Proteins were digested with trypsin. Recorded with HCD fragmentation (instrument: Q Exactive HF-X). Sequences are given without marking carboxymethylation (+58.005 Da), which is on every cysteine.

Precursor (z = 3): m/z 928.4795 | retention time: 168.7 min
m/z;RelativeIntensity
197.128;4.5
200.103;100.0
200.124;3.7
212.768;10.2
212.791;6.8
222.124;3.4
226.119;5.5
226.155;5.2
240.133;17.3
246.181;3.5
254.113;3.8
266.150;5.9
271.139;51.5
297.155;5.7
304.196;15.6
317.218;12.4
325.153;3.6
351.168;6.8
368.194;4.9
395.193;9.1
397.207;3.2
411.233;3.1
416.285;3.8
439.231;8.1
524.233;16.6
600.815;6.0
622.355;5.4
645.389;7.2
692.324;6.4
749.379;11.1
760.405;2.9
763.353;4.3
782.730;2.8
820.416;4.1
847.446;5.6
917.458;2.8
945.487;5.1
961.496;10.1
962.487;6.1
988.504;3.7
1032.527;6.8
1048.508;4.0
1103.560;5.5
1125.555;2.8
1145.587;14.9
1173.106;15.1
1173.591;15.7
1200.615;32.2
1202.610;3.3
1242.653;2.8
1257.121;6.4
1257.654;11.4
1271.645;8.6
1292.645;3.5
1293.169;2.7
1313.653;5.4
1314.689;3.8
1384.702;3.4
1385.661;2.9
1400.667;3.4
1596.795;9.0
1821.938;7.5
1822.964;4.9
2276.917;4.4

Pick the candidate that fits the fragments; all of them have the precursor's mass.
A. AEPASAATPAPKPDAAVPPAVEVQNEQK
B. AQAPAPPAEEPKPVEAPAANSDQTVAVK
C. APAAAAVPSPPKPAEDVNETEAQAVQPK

Candidate B. The counts of b and y ions that match are 0 for A, 21 for B and 2 for C.

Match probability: 99%
Peak annotations:
197.128 → int(PV)
200.103 → b2
226.155 → int(PK)
240.133 → int(APA)
246.181 → y2
254.113 → b3-NH3
266.150 → int(PAP)
271.139 → b3
297.155 → int(QAP)
317.218 → y3
351.168 → b4-NH3
368.194 → b4
395.193 → int(PPAE)
397.207 → int(PVEA)
411.233 → a5
416.285 → y4
439.231 → b5
524.233 → int(PPAEE)
600.815 → y12++
622.355 → int(PKPVEA)
645.389 → y6
760.405 → y7
847.446 → y8
961.496 → y9
1032.527 → y10
1103.560 → y11
1125.555 → b23-NH3++
1173.106 → y23++
1200.615 → y12
1271.645 → y13
1292.645 → y26++
1596.795 → y16
1821.938 → y18
1822.964 → b19